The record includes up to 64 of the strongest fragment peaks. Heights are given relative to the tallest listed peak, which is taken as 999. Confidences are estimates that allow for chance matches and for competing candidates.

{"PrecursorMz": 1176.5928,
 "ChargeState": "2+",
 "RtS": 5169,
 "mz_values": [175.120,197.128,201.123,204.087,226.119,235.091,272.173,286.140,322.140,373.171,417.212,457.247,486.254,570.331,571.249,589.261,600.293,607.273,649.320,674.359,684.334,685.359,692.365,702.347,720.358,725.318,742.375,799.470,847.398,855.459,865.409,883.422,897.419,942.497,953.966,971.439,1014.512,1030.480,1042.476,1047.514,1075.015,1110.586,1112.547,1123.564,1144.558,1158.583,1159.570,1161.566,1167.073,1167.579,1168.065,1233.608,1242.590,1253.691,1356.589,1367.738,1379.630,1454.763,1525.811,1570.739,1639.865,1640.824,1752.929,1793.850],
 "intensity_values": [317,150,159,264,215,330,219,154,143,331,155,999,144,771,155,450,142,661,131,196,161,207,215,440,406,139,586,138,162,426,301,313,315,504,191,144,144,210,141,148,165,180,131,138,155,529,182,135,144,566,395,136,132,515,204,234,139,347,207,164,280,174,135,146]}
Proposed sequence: LHGMLEFLRPSSSNHSVGPMR, probability 0.25; else LNEQYEH(+57.02)ASIHLWDLLEGK, probability 0.05
Neutral mass: 2351.171 Da
Fragment matches for the first candidate:
| m/z | ion |
|---|---|
| 175.120 | y1 |
| 571.249 | y11-NH3(2+) |
| 897.419 | y8 |
| 1014.512 | y18-NH3(2+) |
| 1167.579 | p-H2O(2+) |
| 1168.065 | p-NH3(2+) |
| 1793.850 | b16 |

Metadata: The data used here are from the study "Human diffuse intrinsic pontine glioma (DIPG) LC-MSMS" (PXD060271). This sample is of Homo sapiens origin. The sample: material: cells; extract: anti-Flag immunoprecipitation. The peptides come from proteins digested with trypsin. Acquired on Q Exactive HF with HCD.